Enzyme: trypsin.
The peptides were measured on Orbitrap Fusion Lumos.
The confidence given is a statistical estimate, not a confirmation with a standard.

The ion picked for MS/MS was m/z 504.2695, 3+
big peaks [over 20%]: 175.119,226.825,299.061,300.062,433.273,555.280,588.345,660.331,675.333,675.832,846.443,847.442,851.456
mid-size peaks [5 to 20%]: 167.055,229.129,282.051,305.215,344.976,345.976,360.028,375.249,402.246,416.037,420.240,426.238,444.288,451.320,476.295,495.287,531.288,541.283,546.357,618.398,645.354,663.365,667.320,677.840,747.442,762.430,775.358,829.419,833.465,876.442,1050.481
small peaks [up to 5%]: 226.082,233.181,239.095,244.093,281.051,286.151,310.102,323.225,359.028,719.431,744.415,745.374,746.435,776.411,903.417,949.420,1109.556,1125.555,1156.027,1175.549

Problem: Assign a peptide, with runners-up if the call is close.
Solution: [+304.2071]-RFQDEEVQR
ID confidence: confident

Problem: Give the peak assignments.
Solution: 175.119 (y1+) | 555.280 (b6++) | 660.331 (y5+) | 426.238 (b4++) | 1050.481 (y8+) | 833.465 (b4-H2O+) | 531.288 (y4+) | 305.215 (cleaved tag) | 402.246 (y3+) | 775.358 (y6+) | 1109.556 (b6+) | 286.151 (y2-NH3+) | 903.417 (y7+)